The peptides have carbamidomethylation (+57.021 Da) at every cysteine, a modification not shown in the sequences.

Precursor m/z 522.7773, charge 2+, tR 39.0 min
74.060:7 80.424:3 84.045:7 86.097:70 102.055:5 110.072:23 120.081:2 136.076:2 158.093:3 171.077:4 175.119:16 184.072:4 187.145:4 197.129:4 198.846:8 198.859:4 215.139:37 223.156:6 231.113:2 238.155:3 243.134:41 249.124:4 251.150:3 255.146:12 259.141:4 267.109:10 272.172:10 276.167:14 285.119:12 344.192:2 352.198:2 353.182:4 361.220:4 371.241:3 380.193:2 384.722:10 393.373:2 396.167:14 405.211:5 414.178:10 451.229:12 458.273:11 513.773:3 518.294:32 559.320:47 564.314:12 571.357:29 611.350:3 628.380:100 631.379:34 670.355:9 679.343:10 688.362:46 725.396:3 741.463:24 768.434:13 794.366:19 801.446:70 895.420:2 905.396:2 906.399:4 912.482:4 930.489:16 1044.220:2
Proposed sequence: EFHILETR (prob. 99%)
Modifications: none | Share of listed intensity explained: 31% | Bonds covered: 6 of 7 | From protein: Pyruvate, phosphate dikinase (ppdK, A0A0B7GVS2) | Location: 730-737
Assigned peaks:
  74.06 T immonium
  84.05 E-18 immonium
  86.10 L/I immonium
  102.06 a_1
  110.07 H immonium
  120.08 F immonium
  158.09 y_1-17
  175.12 y_1
  249.12 a_2
  259.14 y_2-17
  276.17 y_2
  384.72 y_6^2
  396.17 b_3-18
  405.21 y_3
  414.18 b_3
  513.77 precursor-18^2
  518.29 y_4
  631.38 y_5
  768.43 y_6
Further peaks fit a co-eluting peptide: IEIETSVPR (2+, m/z 522.29): b_2 243.13, y_2 272.17, y_3 371.24, y_4 458.27, y_5 559.32, y_6 688.36, y_7 801.45, y_8 930.49

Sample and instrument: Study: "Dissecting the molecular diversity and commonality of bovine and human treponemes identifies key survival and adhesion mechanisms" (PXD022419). Comparative genomics of bovine digital dermatitis treponemes, human treponemes and a bovine gastrointestinal treponeme, supported by shotgun proteomics of the sequenced strains grown in routine culture. Proteomes were used to confirm expression of genes unique to bovine strains, such as the phosphate utilisation cluster and the mannuronic acid sugar pathway. Sample conditions: organism: Treponema phagedenis; material: cell pellet. The digesting enzyme was trypsin. Instrument used: Q Exactive.